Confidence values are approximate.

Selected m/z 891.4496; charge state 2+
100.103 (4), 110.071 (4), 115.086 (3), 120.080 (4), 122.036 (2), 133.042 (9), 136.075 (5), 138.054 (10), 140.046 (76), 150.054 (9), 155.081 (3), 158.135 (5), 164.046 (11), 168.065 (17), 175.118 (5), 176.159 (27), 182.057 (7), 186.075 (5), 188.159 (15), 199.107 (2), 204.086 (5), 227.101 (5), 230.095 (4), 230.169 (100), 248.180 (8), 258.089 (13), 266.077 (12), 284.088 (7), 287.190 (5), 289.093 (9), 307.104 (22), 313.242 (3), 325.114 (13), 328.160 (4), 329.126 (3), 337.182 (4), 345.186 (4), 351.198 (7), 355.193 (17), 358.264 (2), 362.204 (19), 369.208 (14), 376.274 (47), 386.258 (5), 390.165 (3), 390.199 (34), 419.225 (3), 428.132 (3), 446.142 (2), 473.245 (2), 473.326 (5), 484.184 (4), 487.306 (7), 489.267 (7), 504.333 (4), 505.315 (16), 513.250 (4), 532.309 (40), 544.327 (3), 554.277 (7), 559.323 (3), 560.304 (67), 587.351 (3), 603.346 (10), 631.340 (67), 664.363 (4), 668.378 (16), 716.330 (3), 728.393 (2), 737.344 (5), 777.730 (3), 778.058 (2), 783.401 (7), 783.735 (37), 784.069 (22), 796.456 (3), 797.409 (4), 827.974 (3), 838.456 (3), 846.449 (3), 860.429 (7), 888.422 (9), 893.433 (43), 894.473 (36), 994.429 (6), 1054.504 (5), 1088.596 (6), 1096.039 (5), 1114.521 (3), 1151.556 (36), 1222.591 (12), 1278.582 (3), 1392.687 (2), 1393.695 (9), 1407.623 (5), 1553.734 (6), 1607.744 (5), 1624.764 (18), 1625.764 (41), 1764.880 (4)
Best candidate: (+229.16)-C(+57.02)GIAPC(+57.02)PEYEK(+229.16) - very strong, 99%
Modified residues: a TMT 6/10/11-plex tag on the N-terminus, carbamidomethylation on C1, carbamidomethylation on C6 and a TMT 6/10/11-plex tag on K11; Elemental formula: C72[13C]8H126N16[15N]2O23S2; Monoisotopic mass: 1780.8894 Da; Error: -2.7 ppm; Cleavages seen: 8 of 10; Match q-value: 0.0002; Protein: Uncharacterized protein (NEMVEDRAFT_v1g208719, A7S971); Residues: 216-226; Protein's organism: Nematostella vectensis; Observed mass: 1780.885 Da
Matched peaks: immonium C(cam) = 133.04; immonium Y = 136.08; whole tag = 230.17; internal APC(+57.02) = 329.13; y1-H2O+ = 358.26; a1+ = 362.20; y1+ = 376.27; internal PEY = 390.17; b1+ = 390.20; a2+ = 419.23; internal PC(+57.02)PE = 484.18; y2-H2O+ = 487.31; y2+ = 505.32; a3+ = 532.31; b3+ = 560.30; a4+ = 603.35; b4+ = 631.34; y3+ = 668.38; b5+ = 728.39; a6+ = 860.43; b6+ = 888.42; y5+ = 894.47; y6+ = 1054.50; b8+ = 1114.52; y7+ = 1151.56; y8+ = 1222.59; y10+ = 1392.69

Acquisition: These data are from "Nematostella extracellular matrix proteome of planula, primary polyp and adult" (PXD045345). Sample: Nematostella vectensis. Digestion was done with trypsin. Acquired on Q Exactive.